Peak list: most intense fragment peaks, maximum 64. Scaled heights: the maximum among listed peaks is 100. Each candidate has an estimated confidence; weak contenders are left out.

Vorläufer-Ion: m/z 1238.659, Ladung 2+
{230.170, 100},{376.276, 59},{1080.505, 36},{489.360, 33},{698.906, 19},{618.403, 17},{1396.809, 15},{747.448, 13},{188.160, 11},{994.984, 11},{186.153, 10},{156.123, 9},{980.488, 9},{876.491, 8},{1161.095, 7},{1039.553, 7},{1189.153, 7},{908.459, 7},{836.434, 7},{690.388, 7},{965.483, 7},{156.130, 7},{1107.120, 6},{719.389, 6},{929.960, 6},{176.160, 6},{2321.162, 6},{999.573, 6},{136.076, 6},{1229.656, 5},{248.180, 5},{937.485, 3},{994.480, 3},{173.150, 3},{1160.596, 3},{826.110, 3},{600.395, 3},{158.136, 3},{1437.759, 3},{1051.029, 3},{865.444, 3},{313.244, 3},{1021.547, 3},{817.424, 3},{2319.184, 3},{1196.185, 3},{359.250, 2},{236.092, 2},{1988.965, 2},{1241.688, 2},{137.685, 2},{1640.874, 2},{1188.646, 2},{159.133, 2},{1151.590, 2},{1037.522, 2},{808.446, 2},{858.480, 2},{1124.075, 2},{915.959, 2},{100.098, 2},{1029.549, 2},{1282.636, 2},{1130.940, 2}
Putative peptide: [TMT6plex]-YSQK[Succinyl]EDK[TMT6plex]YEEEIK[TMT6plex], probability 0.90
Theoretical neutral mass: 2475.2989 Da
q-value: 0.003
Fragment ions: y1 376.276, y2 489.360, y3 618.403, y4 747.448, y5 876.491, y6 1039.553, y7 1396.809, y7 2+ 698.906, y9 1640.874, b4 836.434, b5 965.483, b6 1080.505, b7 1437.759, b7 2+ 719.389, b9 2+ 865.444, b10 2+ 929.960, b11 2+ 994.480, b12 2+ 1051.029, y1-NH3 359.250, y3-H2O 600.395, y5-H2O 858.480, y6-H2O 1021.547, y7-NH3 2+ 690.388, a4 808.446, a5 937.485, parent-H2O 2+ 1229.656, Imm-Y 136.076, intact tag 230.170

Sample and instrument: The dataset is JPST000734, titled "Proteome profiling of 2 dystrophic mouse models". The sample derives from Mus musculus. Experimental condition: strain: C57BL/6 background; material: tibialis anterior muscle; health: mixed: healthy and Duchenne muscular dystrophy models; time: 16 weeks of age; multiplexed genotypes: wild type, mdx, mdx52 (3 mice each); fraction: IEF fraction 29. Proteolysis: trypsin. The instrument was Q Exactive, and the fragmentation method was HCD.